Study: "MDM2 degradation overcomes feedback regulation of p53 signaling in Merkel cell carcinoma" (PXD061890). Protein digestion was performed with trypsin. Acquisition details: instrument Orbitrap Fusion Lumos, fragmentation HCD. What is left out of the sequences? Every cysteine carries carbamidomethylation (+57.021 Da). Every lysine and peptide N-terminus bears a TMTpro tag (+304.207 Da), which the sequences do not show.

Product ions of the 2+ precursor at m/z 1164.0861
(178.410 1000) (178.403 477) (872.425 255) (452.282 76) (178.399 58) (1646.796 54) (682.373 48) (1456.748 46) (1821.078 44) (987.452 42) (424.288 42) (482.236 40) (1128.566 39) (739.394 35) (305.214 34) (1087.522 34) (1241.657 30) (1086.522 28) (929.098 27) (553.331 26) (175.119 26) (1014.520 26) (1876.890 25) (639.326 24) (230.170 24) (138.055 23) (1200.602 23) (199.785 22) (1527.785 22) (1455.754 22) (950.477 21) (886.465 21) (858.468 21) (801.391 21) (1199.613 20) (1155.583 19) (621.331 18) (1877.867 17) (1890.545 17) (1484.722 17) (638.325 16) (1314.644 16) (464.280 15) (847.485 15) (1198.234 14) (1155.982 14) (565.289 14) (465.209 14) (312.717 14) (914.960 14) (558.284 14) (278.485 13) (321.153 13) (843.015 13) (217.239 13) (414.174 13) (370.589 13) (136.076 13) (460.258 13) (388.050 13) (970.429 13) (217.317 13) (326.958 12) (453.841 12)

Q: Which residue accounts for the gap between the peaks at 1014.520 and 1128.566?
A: The peaks are 114.046 apart, matching asparagine (N) with residue mass 114.043.

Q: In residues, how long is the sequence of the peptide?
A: Number of residues: 18.

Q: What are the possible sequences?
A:
- FTEGFQNIVDAYGVGSYR - 0.99

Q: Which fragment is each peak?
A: 175.119 [y1], 482.236 [y4], 638.325 [y6], 801.391 [y7], 872.425 [y8], 987.452 [y9], 1086.522 [y10], 1199.613 [y11], 452.282 [b1], 553.331 [b2], 682.373 [b3], 739.394 [b4], 886.465 [b5], 1014.520 [b6], 1128.566 [b7], 1241.657 [b8], 1455.754 [b10], 321.153 [y2-NH3], 465.209 [y4-NH3], 970.429 [y9-NH3], 424.288 [a1], 858.468 [a5], 1155.583 [precursor-NH3++], 136.076 [immonium Y], 305.214 [whole tag], 1087.522 [y10 iso1]